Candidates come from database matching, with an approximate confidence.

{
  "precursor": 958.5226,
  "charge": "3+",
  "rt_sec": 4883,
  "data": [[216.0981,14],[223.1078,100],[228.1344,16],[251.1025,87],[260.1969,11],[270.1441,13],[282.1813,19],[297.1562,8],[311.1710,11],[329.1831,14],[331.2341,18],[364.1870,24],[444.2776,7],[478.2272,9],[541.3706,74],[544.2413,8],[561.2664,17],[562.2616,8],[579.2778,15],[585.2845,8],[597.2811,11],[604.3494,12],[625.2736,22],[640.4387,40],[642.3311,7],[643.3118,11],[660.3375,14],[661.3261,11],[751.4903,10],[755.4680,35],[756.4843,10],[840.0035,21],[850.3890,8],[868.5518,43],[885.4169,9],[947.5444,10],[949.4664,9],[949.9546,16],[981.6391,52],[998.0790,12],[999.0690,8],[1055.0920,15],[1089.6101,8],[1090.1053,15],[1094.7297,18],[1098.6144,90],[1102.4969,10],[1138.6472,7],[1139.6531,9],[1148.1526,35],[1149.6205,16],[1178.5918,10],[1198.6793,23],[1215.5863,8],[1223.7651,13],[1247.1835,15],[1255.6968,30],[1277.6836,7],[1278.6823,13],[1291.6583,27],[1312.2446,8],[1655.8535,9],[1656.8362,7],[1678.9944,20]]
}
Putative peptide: SYLNTVSNTTNPTEKEIIIDVPLALK
Probability correct: 0.99
Mods: none | Calculated monoisotopic mass: 2872.5434 Da | Precursor mass error: +0.9 ppm | Matched intensity: 76% | Source protein: Photosystem I reaction center subunit III (psaF, D1J7A8) | Protein's organism: Ectocarpus siliculosus | Order not fixed by the main ion series: S1-Y2, T10-N11, P12-K15, P22-L23, L25-K26
Interpreted peaks: internal NT 216.10, a2 223.11, internal LN 228.13, b2 251.10, y2 260.20, internal PLA 282.18, internal LNT-H2O 311.17, internal LNT 329.18, y3 331.23, b3 364.19, b4 478.23, y5 541.37, b5-H2O 561.27, b5 579.28, internal PTEKE 585.28, y6 640.44, b6-H2O 660.34, b6-NH3 661.33, y7 755.47, y15^2 840.00, y8 868.55, y17^2 947.54, y9 981.64, y18^2 998.08, y19^2 1055.09, y20-H2O^2 1089.61, y20-NH3^2 1090.11, y10 1094.73, y20^2 1098.61, y21^2 1148.15, y22^2 1198.68, y11 1223.77, y23-NH3^2 1247.18, y23^2 1255.70, y24^2 1312.24, y15 1678.99

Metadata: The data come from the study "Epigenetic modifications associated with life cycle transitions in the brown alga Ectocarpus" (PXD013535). This sample is of Ectocarpus siliculosus origin. Sample details: strain: Ec32; material: histones from isolated nuclei; extract: acid-extracted histones, SDS-PAGE gel band, protease digest. The digestion used trypsin. Measured on Q Exactive HF-X (HCD).